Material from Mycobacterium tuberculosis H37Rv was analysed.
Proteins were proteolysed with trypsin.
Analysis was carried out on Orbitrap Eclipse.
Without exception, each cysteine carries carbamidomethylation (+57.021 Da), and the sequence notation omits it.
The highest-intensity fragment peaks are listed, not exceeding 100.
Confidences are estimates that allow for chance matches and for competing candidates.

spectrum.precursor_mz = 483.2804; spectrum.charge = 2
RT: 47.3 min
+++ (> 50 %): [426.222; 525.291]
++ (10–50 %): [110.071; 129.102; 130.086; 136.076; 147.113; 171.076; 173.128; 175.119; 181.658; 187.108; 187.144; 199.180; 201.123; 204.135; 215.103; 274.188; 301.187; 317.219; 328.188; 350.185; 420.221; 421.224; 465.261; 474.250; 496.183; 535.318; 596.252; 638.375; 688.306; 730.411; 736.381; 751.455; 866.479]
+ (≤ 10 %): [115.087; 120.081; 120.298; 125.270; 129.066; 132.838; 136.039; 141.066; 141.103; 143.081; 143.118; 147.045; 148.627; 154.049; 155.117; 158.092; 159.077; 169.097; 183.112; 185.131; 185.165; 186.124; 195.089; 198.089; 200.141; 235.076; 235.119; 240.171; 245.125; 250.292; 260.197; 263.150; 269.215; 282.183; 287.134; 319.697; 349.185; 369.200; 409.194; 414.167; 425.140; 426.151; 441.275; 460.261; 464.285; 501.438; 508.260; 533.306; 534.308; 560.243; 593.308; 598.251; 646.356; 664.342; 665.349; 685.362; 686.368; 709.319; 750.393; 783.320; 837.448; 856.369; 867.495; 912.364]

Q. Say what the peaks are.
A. 175.119 (y1 +R) | 369.200 (y3 +HG) | 426.222 (y4 +G) | 525.291 (y5 +V) | 263.150 (y5++) | 638.375 (y6 +I) | 751.455 (y7 +L) | 866.479 (y8 +D) | 215.103 (b2 +VD) | 328.188 (b3 +L) | 441.275 (b4 +I) | 158.092 (y1-NH3) | 409.194 (y4-NH3) | 508.260 (y5-NH3) | 187.108 (a2) | 110.071 (immonium H)

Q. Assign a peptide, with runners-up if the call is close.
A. VDLIVGHGR (0.99)

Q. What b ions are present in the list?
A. b2, b3 and b4.

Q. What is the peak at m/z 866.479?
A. At m/z 866.479: y8, corresponding to the last 8 residues (DLIVGHGR), charge 1+.